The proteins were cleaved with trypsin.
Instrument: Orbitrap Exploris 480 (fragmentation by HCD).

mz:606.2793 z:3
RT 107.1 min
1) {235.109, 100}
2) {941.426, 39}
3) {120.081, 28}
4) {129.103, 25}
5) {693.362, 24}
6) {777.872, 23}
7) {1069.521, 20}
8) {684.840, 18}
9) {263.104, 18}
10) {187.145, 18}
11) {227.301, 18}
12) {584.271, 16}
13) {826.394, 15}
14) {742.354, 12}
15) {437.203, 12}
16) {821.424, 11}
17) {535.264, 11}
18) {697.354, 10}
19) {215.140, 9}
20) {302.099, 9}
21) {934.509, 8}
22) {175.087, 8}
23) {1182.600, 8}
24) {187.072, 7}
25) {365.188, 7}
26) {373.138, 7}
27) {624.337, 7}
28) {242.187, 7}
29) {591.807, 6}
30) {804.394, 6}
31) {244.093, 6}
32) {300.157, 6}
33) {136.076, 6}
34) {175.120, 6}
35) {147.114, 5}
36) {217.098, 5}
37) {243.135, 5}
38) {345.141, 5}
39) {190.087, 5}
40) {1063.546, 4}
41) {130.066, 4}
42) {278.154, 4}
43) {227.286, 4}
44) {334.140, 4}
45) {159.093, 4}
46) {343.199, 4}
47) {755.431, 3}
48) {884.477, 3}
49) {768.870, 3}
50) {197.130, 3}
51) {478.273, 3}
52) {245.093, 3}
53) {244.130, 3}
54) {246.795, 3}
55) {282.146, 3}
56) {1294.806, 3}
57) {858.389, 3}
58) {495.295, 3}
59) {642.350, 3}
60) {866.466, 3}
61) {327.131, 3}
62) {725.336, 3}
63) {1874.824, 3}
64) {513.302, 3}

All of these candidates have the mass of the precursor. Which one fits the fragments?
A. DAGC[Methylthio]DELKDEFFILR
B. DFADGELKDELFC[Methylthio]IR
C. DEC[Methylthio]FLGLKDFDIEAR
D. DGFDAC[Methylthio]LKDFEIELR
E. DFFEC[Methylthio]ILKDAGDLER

Candidate B, DFADGELKDELFC[Methylthio]IR. Count of matched b and y ions: 3 for A, 15 for B, 1 for C, 1 for D and 3 for E.

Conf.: 99%
Assignments: 120.08 F immonium, 175.12 y1, 187.07 int AD, 215.14 int EL-CO, 235.11 a2, 242.19 int LK, 243.14 int EL, 244.09 int ADG, 244.13 int KD, 245.09 b2-H2O, 263.10 b2, 282.15 int GEL-H2O, 300.16 int GEL, 302.10 int DGE, 334.14 b3, 373.14 int ADGE, 437.20 y3, 535.26 y8²⁺, 584.27 y4, 591.81 y9²⁺, 684.84 y11²⁺, 697.35 y5, 742.35 y12²⁺, 768.87 y13-H2O²⁺, 777.87 y13²⁺, 826.39 y6, 941.43 y7, 1069.52 y8, 1182.60 y9